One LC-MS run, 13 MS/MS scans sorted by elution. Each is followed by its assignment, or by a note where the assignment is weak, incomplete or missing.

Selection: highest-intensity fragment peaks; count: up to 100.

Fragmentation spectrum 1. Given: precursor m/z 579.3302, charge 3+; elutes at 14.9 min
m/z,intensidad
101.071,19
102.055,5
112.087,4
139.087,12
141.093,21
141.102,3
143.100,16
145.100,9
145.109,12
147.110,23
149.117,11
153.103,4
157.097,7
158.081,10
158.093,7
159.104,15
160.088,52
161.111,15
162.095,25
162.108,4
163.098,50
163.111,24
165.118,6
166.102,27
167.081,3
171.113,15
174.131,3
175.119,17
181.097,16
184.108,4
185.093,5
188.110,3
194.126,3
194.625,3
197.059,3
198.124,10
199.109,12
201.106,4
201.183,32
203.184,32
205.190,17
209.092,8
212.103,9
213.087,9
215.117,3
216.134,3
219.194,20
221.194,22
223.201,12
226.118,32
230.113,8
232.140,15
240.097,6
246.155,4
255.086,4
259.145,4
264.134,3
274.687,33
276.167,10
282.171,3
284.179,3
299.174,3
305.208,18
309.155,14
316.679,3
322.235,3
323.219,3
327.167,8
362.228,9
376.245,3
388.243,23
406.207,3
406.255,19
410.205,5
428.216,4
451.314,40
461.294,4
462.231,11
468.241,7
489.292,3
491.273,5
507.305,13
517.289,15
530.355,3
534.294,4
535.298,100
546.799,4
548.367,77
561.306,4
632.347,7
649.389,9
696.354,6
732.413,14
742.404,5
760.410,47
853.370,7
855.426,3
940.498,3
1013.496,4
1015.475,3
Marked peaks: 535.298: b2; 548.367: y2; 760.410: b4; 451.314: y1; 274.687: y2++; 406.255: b1; 101.071: imm. Q; 305.208: tag ion; 517.289: b2-H2O; 732.413: a4; 507.305: a2; 632.347: b3; 102.055: imm. E; 742.404: b4-H2O; 530.355: y2-H2O; 940.498: b6-H2O
Proposed sequence: [+304.2054]-TEPQPTQTPK[+304.2054] as its M+1 isotope
Confidence: 0.95
Alternative assignments: none close
Neutral mass: 1734.969 Da (M+1 peak)

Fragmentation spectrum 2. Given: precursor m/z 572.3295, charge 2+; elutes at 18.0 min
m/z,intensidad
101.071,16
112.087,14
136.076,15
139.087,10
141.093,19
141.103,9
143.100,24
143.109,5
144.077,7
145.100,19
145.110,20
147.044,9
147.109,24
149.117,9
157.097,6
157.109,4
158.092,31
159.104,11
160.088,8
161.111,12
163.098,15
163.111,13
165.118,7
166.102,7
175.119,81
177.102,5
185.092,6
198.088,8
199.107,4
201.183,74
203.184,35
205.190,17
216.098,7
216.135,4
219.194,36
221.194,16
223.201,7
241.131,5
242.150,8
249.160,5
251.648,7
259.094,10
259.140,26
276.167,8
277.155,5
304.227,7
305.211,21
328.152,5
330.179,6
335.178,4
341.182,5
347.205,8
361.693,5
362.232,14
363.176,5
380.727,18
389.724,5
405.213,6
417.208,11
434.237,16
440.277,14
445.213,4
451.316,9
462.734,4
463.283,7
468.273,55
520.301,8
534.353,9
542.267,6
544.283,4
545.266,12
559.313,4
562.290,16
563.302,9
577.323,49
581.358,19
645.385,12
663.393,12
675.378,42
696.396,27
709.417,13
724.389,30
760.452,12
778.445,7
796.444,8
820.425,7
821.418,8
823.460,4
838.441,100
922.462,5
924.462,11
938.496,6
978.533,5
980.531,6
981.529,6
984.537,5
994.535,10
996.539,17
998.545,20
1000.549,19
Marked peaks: 175.119: y1; 468.273: b1; 675.378: y6; 158.092: y1-NH3; 259.140: y2-NH3; 305.211: tag ion; 581.358: b2; 434.237: y4; 101.071: imm. Q; 562.290: y5; 136.076: imm. Y; 112.087: imm. R-NH3; 440.277: a1; 709.417: b3; 545.266: y5-NH3; 417.208: y4-NH3; 276.167: y2; 347.205: y3; 796.444: b4; 778.445: b4-H2O; 330.179: y3-NH3; 157.109: y1-H2O; 544.283: y5-H2O
Proposed sequence: [+304.2054]-YLQSATR as its M+1 isotope
Confidence: 0.99
Alternative assignments: none close
Neutral mass: 1142.644 Da (M+1 peak)

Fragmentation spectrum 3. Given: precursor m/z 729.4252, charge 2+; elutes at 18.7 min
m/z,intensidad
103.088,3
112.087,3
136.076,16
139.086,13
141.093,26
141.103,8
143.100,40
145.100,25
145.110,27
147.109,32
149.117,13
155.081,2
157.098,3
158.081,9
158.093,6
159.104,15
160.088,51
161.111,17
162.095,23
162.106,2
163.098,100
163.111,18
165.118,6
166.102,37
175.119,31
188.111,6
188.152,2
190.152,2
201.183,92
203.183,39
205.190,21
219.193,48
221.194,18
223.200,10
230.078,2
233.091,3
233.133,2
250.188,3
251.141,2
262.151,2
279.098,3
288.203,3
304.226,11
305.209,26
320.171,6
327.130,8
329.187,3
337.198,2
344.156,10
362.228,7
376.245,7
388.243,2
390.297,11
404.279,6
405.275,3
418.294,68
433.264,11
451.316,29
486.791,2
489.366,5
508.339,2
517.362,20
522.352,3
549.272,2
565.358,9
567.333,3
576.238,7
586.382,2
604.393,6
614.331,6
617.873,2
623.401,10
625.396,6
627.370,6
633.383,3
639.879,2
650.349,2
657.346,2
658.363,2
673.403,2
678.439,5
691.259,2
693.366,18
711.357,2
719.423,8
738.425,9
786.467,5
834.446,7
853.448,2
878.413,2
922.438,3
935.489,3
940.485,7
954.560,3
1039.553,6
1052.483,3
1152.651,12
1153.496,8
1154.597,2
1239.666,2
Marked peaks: 418.294: b1; 451.316: y1; 305.209: tag ion; 517.362: b2; 390.297: a1; 623.401: y3; 738.425: y4; 719.423: b4; 940.485: y6; 834.446: b5; 1039.553: y7; 604.393: b3; 489.366: a2; 935.489: b6; 522.352: y2; 853.448: y5; 586.382: b3-H2O
Proposed sequence: [+304.2054]-LVSDDTAK[+304.2054] as its M+1 isotope
Confidence: 0.99
Alternative assignments: none close
Neutral mass: 1456.836 Da (M+1 peak)

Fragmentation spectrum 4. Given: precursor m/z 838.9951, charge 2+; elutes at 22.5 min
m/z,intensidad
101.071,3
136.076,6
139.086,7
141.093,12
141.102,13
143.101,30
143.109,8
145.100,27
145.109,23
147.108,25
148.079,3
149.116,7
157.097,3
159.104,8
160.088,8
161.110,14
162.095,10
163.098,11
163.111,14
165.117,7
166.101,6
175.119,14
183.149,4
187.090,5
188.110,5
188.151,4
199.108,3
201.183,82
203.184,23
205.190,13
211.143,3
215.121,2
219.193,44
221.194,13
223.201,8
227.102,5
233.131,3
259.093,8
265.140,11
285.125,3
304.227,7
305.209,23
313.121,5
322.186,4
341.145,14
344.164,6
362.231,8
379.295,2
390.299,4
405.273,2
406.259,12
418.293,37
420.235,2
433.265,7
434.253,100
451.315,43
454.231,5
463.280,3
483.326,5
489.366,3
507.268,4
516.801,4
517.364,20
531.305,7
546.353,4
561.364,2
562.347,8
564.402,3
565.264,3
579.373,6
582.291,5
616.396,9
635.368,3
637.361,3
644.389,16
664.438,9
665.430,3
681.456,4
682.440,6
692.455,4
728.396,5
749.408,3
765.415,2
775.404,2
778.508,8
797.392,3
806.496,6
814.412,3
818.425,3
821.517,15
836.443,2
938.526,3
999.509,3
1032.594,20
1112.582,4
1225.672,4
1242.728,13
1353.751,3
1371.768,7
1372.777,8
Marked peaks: 434.253: b1; 451.315: y1; 305.209: tag ion; 1032.594: y6; 644.389: b3; 341.145: int(PEN); 1242.728: y8; 406.259: a1; 616.396: a3; 562.347: y2-NH3; 531.305: b2; 579.373: y2; 806.496: y4; 1225.672: b8; 516.801: y6++; 692.455: y3; 101.071: imm. Q; 561.364: y2-H2O
Proposed sequence: [+304.2054]-EPLPENLQK[+304.2054] as its M+1 isotope
Confidence: 0.99
Alternative assignments: none close
Neutral mass: 1675.976 Da (M+1 peak)

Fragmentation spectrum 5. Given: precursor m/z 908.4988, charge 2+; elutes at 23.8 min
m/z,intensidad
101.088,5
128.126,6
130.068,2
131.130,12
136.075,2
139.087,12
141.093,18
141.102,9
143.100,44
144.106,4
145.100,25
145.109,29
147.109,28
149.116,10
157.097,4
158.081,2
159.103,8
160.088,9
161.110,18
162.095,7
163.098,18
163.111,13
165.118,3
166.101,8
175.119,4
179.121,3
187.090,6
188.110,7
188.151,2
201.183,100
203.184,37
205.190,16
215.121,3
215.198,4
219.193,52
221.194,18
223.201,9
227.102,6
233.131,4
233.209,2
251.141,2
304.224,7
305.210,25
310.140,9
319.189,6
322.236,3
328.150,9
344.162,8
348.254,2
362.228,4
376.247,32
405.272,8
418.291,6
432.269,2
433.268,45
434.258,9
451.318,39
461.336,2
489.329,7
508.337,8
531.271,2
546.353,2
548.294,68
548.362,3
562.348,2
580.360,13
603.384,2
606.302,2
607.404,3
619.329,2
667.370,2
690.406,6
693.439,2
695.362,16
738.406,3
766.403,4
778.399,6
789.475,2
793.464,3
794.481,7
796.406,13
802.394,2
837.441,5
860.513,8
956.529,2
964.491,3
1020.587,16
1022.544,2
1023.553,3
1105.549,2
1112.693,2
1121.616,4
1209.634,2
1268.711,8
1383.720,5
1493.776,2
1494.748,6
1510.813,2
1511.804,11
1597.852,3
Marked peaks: 548.294: b2; 433.268: b1; 451.318: y1; 305.210: tag ion; 1020.587: y6; 695.362: b3; 580.360: y2; 796.406: b4; 310.140: int(TPE-H2O); 328.150: int(TPE); 1268.711: y8; 405.272: a1; 794.481: y4; 778.399: b4-H2O; 1383.720: y9; 1121.616: y7; 562.348: y2-H2O; 693.439: y3; 1105.549: b7-H2O; 531.271: b2-NH3; 667.370: a3
Proposed sequence: [+304.2054]-QN[+0.9840]FTPETIEK[+304.2054]
Confidence: 0.99
Alternative assignments: none close
Mass error: -2.5 ppm; Neutral mass: 1814.983 Da

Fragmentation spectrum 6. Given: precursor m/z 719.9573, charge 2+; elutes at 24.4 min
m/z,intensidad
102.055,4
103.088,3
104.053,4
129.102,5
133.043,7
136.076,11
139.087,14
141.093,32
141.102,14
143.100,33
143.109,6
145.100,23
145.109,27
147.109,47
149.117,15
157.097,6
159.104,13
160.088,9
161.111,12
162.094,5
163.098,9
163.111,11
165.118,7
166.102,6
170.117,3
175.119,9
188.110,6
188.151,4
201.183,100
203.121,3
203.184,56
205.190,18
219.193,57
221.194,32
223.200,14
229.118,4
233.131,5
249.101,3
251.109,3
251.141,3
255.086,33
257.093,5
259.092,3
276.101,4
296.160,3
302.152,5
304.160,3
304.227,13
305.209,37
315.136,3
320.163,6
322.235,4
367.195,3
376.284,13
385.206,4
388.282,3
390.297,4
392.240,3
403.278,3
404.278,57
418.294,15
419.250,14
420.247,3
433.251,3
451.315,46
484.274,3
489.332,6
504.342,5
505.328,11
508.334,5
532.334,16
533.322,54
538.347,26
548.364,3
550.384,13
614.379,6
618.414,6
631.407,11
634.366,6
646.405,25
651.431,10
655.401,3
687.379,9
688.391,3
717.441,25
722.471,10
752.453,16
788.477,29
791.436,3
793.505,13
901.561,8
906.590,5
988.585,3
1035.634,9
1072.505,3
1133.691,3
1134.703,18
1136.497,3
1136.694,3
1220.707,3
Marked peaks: 404.278: b1; 533.322: b2; 451.315: y1; 305.209: tag ion; 788.477: b5; 538.347: y2; 717.441: b4; 646.405: b3; 793.505: y5; 376.284: a1; 505.328: a2; 651.431: y3; 722.471: y4; 1035.634: y7; 901.561: b6; 618.414: a3; 906.590: y6; 385.206: int(EIAA); 102.055: imm. E; 988.585: b7
Proposed sequence: [+304.2054]-VEIAAISK[+304.2054]
Confidence: 0.99
Alternative assignments: none close
Mass error: -1.1 ppm; Neutral mass: 1437.900 Da

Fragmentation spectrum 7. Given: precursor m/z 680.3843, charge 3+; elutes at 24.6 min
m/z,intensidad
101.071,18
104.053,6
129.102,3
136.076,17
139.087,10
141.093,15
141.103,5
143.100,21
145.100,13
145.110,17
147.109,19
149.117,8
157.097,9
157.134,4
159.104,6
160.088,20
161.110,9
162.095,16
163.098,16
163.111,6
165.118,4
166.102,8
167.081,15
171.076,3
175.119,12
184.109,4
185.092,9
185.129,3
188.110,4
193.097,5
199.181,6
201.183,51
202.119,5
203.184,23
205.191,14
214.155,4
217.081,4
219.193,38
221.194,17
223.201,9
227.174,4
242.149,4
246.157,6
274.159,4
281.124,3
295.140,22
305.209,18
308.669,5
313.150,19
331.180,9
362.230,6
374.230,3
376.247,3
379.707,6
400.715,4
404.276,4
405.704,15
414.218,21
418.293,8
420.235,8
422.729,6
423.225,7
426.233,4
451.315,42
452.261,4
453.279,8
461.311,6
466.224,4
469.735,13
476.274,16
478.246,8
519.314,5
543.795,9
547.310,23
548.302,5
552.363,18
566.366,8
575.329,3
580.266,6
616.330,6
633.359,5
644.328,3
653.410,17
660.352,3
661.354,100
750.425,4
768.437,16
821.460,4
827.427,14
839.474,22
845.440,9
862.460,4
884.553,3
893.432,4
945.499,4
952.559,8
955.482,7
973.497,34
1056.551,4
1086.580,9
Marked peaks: 661.354: b4; 451.315: y1; 973.497: b7; 547.310: b3; 295.140: int(PSQ-H2O); 839.474: y5; 313.150: int(PSQ); 552.363: y2; 305.209: tag ion; 101.071: imm. Q; 653.410: y3; 476.274: b2; 768.437: y4; 827.427: b6-H2O; 1086.580: b8; 845.440: b6; 420.235: y5++; 952.559: y6; 955.482: b7-H2O; 362.230: b1; 633.359: a4; 519.314: a3; 426.233: int(PSQI); 945.499: a7; 821.460: y5-H2O; 750.425: y4-H2O; 644.328: b4-NH3
Proposed sequence: [+304.2054]-GNANPSQIIADTTK[+304.2054] as its M+1 isotope
Confidence: 0.99
Alternative assignments: none close
Neutral mass: 2038.131 Da (M+1 peak)

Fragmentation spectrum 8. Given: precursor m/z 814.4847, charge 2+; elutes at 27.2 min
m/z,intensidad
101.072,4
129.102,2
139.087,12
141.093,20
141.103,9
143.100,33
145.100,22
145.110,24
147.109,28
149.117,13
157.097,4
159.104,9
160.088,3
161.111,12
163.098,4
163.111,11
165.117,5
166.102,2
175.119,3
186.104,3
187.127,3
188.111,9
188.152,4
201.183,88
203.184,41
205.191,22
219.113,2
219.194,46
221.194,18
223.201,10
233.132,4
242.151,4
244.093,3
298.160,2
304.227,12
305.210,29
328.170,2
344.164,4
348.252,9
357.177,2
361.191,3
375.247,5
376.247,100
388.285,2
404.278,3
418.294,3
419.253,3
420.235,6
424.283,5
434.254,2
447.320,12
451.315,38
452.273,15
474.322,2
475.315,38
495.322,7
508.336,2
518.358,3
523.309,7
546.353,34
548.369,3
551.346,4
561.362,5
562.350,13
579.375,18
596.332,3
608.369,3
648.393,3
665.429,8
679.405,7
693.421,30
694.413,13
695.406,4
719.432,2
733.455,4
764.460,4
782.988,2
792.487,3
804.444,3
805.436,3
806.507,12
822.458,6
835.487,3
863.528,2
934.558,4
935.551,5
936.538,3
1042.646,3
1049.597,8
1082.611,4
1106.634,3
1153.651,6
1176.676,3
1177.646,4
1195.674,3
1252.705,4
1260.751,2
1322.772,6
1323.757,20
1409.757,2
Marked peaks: 451.315: y1; 305.210: tag ion; 579.375: y3; 452.273: b1; 562.350: y3-NH3; 1049.597: b8; 679.405: b4; 561.362: y3-H2O; 424.283: a1; 1177.646: b10; 551.346: b2; 792.487: b5; 608.369: b3; 1176.676: y10; 863.528: b6
Proposed sequence: [+304.2054]-FVGALAGQ[+0.9840]GAK[+304.2054]
Confidence: 0.75
Alternative assignments: [+304.2054]-FVGALAGQGAK[+304.2054] as its M+1 isotope (0.10); none of these (0.15)
Neutral mass: 1626.955 Da

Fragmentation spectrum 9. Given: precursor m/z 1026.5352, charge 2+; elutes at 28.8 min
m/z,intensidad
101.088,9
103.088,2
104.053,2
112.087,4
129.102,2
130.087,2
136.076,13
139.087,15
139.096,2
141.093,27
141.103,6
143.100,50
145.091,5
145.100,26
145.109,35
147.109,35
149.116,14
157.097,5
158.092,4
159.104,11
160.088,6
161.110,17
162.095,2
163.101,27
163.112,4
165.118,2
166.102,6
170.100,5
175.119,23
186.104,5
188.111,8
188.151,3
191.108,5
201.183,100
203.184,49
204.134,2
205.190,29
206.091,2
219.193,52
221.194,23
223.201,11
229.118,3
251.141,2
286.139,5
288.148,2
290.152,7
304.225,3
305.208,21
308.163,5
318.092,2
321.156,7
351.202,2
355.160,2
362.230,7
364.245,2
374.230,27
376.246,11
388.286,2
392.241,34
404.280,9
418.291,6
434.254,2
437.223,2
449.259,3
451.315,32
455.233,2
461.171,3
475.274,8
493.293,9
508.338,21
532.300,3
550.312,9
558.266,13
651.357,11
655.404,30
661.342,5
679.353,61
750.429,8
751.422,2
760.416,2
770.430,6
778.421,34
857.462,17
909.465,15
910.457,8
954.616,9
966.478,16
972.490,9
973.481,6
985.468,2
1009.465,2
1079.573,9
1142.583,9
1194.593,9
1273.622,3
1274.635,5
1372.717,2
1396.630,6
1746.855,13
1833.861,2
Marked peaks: 679.353: b4; 392.241: b1; 778.421: b5; 451.315: y1; 655.404: y3; 508.338: y2; 857.462: y5; 966.478: b7; 909.465: b6; 651.357: a4; 972.490: y6; 493.293: b2; 1194.593: b9; 1079.573: b8; 550.312: b3; 1142.583: y8; 475.274: b2-H2O; 750.429: a5; 1396.630: b11; 770.430: y4; 286.139: int(GEV); 661.342: b4-H2O; 1274.635: y9 isotope; 1273.622: y9; 532.300: b3-H2O; 318.092: int(DSD); 1372.717: y10; 364.245: a1; 104.053: imm. M; 760.416: b5-H2O
Proposed sequence: [+304.2054]-STGEVMGIDSDFGK[+304.2054] as its M+1 isotope
Confidence: 0.99
Alternative assignments: none close
Neutral mass: 2051.056 Da (M+1 peak)

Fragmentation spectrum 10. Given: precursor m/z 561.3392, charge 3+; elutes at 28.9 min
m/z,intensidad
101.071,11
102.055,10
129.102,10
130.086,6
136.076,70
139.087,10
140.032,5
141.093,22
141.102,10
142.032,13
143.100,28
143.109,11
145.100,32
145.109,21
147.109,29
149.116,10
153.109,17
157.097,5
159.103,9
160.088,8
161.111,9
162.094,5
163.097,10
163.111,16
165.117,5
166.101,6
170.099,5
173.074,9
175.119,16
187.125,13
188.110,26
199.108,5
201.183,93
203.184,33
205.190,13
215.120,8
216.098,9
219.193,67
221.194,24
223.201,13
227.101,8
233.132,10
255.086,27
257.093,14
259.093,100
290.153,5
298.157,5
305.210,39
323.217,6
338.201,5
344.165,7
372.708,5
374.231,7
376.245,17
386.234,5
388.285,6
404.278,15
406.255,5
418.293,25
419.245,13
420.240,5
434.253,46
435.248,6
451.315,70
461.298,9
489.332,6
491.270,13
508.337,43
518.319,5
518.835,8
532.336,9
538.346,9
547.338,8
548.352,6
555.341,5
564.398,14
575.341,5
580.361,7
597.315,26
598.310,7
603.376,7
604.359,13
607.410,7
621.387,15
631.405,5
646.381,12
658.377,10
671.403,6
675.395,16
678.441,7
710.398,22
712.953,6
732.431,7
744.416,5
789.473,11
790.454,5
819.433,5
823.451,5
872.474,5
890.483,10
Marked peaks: 451.315: y1; 508.337: y2; 305.210: tag ion; 376.245: b1; 675.395: b4; 491.270: b2; 101.071: imm. Q; 890.483: b6; 607.410: y3; 678.441: y4; 744.416: b5-H2O; 872.474: b6-H2O
Proposed sequence: [+304.2054]-AN[+0.9840]AISQLAVGK[+304.2054] as its M+1 isotope
Confidence: 0.65
Alternative assignments: none of these (0.35)
Neutral mass: 1680.996 Da (M+1 peak)

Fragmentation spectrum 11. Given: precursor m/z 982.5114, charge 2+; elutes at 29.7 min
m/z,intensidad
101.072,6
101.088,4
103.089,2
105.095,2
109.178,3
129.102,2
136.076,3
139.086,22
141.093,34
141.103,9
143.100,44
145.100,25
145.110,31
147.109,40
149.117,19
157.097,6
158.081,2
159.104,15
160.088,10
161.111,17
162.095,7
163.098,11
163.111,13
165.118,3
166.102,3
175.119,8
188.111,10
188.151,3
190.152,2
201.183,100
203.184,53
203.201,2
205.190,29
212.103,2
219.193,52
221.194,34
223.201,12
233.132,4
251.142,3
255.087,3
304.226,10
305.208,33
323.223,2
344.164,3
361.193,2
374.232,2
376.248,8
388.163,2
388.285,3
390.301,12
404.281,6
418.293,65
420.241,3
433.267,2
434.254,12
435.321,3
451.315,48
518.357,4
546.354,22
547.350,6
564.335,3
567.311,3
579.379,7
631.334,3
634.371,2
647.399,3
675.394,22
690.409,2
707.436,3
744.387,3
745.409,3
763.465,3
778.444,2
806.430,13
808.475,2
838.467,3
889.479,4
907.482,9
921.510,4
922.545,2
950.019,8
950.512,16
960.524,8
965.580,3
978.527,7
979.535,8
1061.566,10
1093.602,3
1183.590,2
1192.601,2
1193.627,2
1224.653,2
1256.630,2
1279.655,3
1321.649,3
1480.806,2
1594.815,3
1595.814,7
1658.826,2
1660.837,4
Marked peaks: 418.293: b1; 451.315: y1; 305.208: tag ion; 675.394: b3; 546.354: b2; 950.512: p-CH4SO++ isotope; 806.430: b4; 390.301: a1; 907.482: b5; 950.019: p-CH4SO++; 979.535: b6 isotope; 960.524: b6-H2O; 579.379: y2; 978.527: b6; 101.072: imm. Q; 518.357: a2; 921.510: y5-CH4SO; 889.479: b5-H2O; 707.436: y3; 838.467: y4; 647.399: a3; 690.409: y3-NH3; 778.444: a4; 1192.601: b8-CH4SO; 388.163: int(MQQ)
Proposed sequence: [+304.2054]-LQEMTAM[+15.9949]MQQK[+304.2054] as its M+1 isotope
Confidence: 0.95
Alternative assignments: [+304.2054]-LQEMTAMM[+15.9949]QQK[+304.2054] as its M+1 isotope (0.05)
Neutral mass: 1963.008 Da (M+1 peak)

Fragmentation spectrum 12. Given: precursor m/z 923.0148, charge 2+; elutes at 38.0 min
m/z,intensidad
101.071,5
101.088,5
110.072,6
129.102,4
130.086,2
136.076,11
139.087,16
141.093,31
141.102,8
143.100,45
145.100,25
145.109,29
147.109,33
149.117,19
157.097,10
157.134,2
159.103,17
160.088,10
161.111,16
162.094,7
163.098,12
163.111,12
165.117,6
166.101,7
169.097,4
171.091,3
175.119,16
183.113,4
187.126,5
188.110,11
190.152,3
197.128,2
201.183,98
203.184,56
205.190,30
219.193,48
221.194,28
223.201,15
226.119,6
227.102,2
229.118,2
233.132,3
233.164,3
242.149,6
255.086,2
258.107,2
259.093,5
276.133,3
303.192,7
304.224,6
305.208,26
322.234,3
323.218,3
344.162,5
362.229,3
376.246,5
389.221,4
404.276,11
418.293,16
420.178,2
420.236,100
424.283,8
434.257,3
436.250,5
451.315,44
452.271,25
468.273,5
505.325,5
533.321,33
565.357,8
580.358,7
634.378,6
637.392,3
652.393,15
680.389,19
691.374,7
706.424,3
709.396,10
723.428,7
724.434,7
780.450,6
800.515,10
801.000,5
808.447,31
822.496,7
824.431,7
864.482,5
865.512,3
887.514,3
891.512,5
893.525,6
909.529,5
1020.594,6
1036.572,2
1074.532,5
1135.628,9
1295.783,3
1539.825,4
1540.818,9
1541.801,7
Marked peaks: 420.236: b1; 451.315: y1; 533.321: b2; 808.447: b4; 680.389: b3; 652.393: a3; 709.396: y3; 1135.628: b7; 824.431: y4; 580.358: y2; 1020.594: b6; 780.450: a4; 505.325: a2; 101.071: imm. Q; 1036.572: y6
Proposed sequence: [+304.2054]-DLFQLVDEEK[+304.2054] as its M+1 isotope
Confidence: 0.99
Alternative assignments: none close
Neutral mass: 1844.015 Da (M+1 peak)

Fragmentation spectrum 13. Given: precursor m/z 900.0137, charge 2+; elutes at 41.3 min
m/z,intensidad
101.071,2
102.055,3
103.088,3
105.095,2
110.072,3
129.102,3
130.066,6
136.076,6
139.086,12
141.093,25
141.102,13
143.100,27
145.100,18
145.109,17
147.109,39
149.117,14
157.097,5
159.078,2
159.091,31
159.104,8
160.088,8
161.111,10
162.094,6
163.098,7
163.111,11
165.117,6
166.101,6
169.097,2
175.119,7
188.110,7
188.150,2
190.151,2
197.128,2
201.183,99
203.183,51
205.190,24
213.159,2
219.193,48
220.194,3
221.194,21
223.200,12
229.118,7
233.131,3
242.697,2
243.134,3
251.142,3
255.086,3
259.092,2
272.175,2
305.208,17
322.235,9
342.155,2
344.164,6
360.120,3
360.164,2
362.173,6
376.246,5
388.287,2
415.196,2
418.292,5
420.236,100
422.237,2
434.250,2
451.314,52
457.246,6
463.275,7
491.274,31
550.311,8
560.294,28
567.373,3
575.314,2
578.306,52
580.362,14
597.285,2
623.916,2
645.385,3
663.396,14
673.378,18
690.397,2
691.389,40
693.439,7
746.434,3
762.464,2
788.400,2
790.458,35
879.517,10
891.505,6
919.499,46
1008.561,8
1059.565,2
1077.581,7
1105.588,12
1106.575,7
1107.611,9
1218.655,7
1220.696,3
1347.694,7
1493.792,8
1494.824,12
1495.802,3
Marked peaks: 420.236: b1; 451.314: y1; 578.306: b3; 919.499: b6; 691.389: b4; 790.458: b5; 491.274: b2; 159.091: imm. W; 560.294: b3-H2O; 673.378: b4-H2O; 663.396: a4; 580.362: y2; 1105.588: b7; 879.517: y4; 550.311: a3; 1008.561: y5; 229.118: int(VE); 693.439: y3; 1218.655: b8; 463.275: a2; 1347.694: b9; 1077.581: a7; 891.505: a6; 243.134: int(LE); 102.055: imm. E; 1220.696: y7; 415.196: int(VEW); 762.464: a5; 213.159: int(IV)
Proposed sequence: [+304.2054]-DASIVEWLEK[+304.2054] as its M+1 isotope
Confidence: 0.99
Alternative assignments: none close
Neutral mass: 1798.013 Da (M+1 peak)

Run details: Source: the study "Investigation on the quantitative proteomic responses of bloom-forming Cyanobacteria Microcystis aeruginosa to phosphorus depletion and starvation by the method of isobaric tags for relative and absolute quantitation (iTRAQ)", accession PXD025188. The sample material stems from Microcystis aeruginosa. Sample details: strain: FACHB-905; material: cells; medium: BG-11 with varied phosphorus; time: 7 days; mixed conditions: phosphorus 5.4 mg/L (2 replicates), 0.054 mg/L (3 replicates), 0 mg/L (3 replicates); fraction: SCX fraction 6. The digesting enzyme was trypsin. Fragmentation was carried out by HCD, with Q Exactive HF as the instrument.